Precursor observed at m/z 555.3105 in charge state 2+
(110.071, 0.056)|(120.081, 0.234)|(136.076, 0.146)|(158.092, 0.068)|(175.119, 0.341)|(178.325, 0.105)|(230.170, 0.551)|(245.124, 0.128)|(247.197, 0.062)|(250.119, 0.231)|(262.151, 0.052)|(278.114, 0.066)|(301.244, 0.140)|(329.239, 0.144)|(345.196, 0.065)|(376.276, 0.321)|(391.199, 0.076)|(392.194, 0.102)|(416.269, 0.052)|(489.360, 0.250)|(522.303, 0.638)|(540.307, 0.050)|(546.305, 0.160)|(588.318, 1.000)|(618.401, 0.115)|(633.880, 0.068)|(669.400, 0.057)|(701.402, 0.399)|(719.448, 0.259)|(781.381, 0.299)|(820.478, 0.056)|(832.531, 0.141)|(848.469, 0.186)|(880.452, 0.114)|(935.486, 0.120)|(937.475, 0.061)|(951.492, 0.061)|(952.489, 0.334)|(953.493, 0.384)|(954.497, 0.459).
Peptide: (tmt)-VSGDIFSR
Confidence: almost certain, 99%
Modifications: a TMT 6/10/11-plex tag on the N-terminus
Intensity explained: 57%
Bond coverage: 6 of 7
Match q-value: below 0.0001
Residues the ladder does not order: G3-D4
Peaks accounted for: 175.119 (y1) | 262.151 (y2) | 522.303 (y4) | 781.381 (y7) | 391.199 (y7++) | 329.239 (b1) | 416.269 (b2) | 588.318 (b4) | 701.402 (b5) | 848.469 (b6) | 158.092 (y1-NH3) | 245.124 (y2-NH3) | 392.194 (y3-NH3) | 301.244 (a1) | 820.478 (a6) | 546.305 (precursor-H2O++) | 120.081 (immonium F) | 230.170 (cleaved tag)

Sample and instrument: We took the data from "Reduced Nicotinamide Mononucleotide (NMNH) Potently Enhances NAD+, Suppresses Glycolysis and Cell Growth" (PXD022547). The sample analysed here came from Homo sapiens. Recorded for this sample: material: cultured cells. Enzyme: trypsin. Spectra were recorded on Orbitrap Fusion Lumos using HCD fragmentation.